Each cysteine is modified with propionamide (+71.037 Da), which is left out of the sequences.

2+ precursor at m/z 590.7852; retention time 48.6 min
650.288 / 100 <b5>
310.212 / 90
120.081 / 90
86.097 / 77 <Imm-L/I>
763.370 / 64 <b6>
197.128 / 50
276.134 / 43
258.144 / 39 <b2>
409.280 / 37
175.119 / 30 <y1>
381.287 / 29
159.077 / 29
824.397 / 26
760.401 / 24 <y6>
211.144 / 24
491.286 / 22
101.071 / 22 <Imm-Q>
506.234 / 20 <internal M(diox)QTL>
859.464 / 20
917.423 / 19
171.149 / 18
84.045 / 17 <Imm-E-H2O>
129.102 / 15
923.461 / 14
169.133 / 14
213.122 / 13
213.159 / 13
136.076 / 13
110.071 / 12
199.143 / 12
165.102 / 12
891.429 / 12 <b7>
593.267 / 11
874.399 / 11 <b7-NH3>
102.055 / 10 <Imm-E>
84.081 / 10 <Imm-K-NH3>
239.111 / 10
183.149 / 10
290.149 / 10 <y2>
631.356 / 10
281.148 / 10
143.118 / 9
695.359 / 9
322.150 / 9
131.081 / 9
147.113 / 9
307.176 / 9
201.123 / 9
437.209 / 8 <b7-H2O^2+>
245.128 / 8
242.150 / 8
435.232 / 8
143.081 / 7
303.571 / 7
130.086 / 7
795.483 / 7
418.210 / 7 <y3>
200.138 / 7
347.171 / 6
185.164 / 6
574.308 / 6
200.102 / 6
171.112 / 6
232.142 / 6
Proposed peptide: KEM(diox)QTLQDR
How sure: 0.90
Alternative assignments: none close
Modified residues: dioxidation on M3
Elemental formula: C46H81N15O19S
Precursor error: +0.4 ppm
Matched intensity: 36%
Cleavages seen: 6 of 8
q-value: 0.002
Source protein: Serine/threonine-protein kinase MRCK gamma (CDC42BPG, A0A3Q1MA37)
Location: 450-458
Taxon: Bos taurus
Residues whose order the peaks leave open: K1-E2, Q4-T5

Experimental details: Organism of origin: Bos taurus. Experimental condition: strain: German Holstein; material: kidney cortex and medulla; medium: total mixed ration, 15% crude protein. Digest: trypsin. What were the spectra measured on? Q Exactive HF.